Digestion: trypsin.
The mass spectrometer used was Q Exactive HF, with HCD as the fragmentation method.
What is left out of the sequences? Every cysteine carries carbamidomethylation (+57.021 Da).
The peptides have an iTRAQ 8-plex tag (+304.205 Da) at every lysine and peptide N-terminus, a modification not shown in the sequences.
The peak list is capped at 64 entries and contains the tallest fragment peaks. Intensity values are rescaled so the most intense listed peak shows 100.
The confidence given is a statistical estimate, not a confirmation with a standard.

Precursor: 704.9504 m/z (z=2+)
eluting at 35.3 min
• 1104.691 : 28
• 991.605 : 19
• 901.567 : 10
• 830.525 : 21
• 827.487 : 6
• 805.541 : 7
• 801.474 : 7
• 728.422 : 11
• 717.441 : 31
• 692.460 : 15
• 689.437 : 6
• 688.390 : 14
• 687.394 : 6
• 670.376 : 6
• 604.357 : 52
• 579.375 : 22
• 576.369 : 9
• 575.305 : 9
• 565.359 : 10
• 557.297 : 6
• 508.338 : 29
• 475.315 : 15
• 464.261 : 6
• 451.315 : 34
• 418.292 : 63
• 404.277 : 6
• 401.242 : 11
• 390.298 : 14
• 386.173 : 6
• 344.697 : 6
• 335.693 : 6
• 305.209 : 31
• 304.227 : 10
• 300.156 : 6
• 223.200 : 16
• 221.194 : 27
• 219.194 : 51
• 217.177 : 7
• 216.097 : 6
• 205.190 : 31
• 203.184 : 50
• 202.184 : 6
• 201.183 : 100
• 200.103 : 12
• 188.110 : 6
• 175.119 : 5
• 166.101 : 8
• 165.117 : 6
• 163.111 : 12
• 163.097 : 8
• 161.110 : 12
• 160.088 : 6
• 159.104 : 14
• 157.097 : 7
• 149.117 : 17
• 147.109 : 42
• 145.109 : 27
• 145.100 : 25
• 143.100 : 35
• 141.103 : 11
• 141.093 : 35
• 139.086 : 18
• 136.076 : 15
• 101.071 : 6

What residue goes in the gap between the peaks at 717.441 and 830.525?
Gap 113.084: leucine or isoleucine (L/I), residue mass 113.084.

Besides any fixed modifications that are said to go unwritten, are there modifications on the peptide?
No modification to report.

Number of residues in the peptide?
The peptide has 8 residues.

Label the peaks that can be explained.
451.315: y1
508.338: y2
579.375: y3
692.460: y4
805.541: y5
991.605: y7
418.292: b1
475.315: b2
604.357: b3
717.441: b4
830.525: b5
901.567: b6
390.298: a1
576.369: a3
300.156: internal GEI
305.209: tag ion

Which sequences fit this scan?
- IGEILAGK [99%]